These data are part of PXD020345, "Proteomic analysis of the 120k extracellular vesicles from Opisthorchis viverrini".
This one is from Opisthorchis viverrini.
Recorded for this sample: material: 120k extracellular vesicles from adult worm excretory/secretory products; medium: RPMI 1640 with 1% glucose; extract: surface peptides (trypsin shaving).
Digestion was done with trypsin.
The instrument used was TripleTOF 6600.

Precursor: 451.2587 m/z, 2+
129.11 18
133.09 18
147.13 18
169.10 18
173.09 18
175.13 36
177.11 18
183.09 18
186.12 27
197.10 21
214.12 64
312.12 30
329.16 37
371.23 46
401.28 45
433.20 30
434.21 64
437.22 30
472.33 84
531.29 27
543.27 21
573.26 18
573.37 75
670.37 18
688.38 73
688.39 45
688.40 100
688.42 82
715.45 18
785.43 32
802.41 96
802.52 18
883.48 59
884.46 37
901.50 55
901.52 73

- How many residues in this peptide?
  Length: 8 residues.

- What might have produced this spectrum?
  VNDTALLR
Est. probability: 0.98

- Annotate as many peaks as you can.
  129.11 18 unassigned
133.09 18 unassigned
147.13 18 unassigned
169.10 18 unassigned
173.09 18 unassigned
175.13 36 unassigned
177.11 18 unassigned
183.09 18 unassigned
186.12 27 a2
197.10 21 unassigned
214.12 64 b2
312.12 30 b3-NH3
329.16 37 unassigned
371.23 46 unassigned
401.28 45 y3
433.20 30 unassigned
434.21 64 unassigned
437.22 30 unassigned
472.33 84 y4
531.29 27 unassigned
543.27 21 unassigned
573.26 18 unassigned
573.37 75 y5
670.37 18 unassigned
688.38 73 unassigned
688.39 45 unassigned
688.40 100 y6
688.42 82 unassigned
715.45 18 unassigned
785.43 32 unassigned
802.41 96 unassigned
802.52 18 unassigned
883.48 59 unassigned
884.46 37 unassigned
901.50 55 unassigned
901.52 73 unassigned

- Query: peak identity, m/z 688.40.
  Ion y6 is the peak at m/z 688.40: the last 6 residues (DTALLR), charge 1+.

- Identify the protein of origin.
  Alpha-1,4 glucan phosphorylase (T265_00887, A0A075ABK6), residues 551 to 558; the same sequence is also encoded elsewhere (other genes: 1).

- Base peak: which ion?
  At m/z 688.40 the ion is y6, which denotes the last 6 residues (DTALLR), charge 1+.

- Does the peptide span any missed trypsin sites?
  No missed sites.